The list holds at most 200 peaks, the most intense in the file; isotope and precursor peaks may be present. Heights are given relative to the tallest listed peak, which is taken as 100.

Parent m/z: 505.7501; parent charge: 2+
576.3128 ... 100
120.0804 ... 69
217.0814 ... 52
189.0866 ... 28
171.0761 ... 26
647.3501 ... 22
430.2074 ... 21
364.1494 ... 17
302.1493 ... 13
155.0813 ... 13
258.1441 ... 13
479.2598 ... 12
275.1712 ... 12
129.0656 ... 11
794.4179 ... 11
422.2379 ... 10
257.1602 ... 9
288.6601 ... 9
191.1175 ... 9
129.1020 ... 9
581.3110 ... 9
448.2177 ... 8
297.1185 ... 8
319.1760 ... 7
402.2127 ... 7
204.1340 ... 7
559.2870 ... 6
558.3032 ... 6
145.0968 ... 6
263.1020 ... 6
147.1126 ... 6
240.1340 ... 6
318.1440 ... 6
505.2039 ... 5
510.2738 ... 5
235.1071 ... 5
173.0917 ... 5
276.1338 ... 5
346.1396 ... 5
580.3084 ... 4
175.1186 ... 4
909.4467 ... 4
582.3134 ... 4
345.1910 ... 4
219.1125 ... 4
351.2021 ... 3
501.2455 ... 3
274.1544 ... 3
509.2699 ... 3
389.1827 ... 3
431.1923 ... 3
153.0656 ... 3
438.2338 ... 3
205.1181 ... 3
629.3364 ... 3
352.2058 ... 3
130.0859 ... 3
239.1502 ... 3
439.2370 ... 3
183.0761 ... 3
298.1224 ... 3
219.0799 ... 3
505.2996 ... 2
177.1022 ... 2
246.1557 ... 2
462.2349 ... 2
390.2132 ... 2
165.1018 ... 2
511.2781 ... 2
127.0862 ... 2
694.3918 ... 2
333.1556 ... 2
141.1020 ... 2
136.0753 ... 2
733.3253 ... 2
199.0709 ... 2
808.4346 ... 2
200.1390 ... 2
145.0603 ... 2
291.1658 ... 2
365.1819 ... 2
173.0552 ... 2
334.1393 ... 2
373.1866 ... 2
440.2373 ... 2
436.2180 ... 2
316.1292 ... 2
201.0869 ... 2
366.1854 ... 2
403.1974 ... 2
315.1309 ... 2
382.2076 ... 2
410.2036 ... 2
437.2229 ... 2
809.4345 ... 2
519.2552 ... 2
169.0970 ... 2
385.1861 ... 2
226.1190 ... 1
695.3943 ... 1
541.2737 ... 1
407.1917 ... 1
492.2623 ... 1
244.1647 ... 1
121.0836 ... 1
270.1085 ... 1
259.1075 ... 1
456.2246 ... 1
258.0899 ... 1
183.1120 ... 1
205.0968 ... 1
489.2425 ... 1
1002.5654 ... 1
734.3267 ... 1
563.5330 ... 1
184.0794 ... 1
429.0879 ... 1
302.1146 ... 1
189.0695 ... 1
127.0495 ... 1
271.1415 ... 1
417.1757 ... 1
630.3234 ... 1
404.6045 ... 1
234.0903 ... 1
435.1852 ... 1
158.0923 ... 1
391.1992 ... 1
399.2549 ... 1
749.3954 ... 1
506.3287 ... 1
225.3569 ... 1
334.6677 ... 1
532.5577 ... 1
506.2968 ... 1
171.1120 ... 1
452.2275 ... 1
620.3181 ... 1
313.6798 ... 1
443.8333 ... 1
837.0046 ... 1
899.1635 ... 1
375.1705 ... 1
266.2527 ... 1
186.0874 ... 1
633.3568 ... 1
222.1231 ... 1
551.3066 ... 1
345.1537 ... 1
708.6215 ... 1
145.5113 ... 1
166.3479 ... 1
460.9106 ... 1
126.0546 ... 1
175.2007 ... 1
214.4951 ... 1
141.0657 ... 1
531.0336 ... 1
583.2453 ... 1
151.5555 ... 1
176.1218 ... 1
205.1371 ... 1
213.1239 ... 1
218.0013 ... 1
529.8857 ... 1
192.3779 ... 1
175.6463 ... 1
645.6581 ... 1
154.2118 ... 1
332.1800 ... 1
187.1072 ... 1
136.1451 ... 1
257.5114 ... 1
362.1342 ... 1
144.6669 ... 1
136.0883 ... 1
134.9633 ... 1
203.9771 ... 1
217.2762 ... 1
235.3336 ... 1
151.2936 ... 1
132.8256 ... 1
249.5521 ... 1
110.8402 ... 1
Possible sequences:
- TDFAPGFQK (0.99)
Formula: C47H67N11O14
Calculated monoisotopic mass: 1009.4869 Da
Share of listed intensity explained: 63%
Protein match: Importin-5 (IPO5, O00410)
Position in protein: 428-436
Organism: Homo sapiens
Residues the ladder does not order: none
Ions assigned: immonium F at 120.0804 | immonium F isotope at 121.0836 | PG-CO internal at 127.0862 | y1-H2O at 129.1020 | y1-NH3 at 130.0859 | AP-CO internal at 141.1020 | y1 at 147.1126 | PG internal at 155.0813 | AP internal at 169.0970 | GF-CO internal at 177.1022 | a2 at 189.0866 | FA-CO internal at 191.1175 | b2-H2O at 199.0709 | GF internal at 205.0968 | b2 at 217.0814 | FA internal at 219.1125 | APG internal at 226.1190 | DF-CO internal at 235.1071 | y4++ at 240.1340 | y2-H2O at 257.1602 | y2-NH3 at 258.1441 | DF internal at 263.1020 | y2 at 275.1712 | FQ internal at 276.1338 | y5++ at 288.6601 | PGF internal at 302.1493 | GFQ internal at 333.1556 | DFA internal at 334.1393 | b3-H2O at 346.1396 | b3 at 364.1494 | FAPG internal at 373.1866 | a4 at 407.1917 | b4-H2O at 417.1757 | y3 at 422.2379 | PGFQ internal at 430.2074 | DFAP internal at 431.1923 | b4 at 435.1852 | y4-NH3 at 462.2349 | y4 at 479.2598 | y5-NH3 at 559.2870 | y5 at 576.3128 | y6-NH3 at 630.3234 | y6 at 647.3501 | y7 at 794.4179 | y8 at 909.4467

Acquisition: The origin of the sample is Homo sapiens. Recorded for this sample: clinical group: histologically normal; time: adult; material: B cells; extract: basic reversed-phase peptide fractionation; method: basic reversed-phase fractionation, LTQ Orbitrap Elite; fraction: 04. Precursors were fragmented using HCD.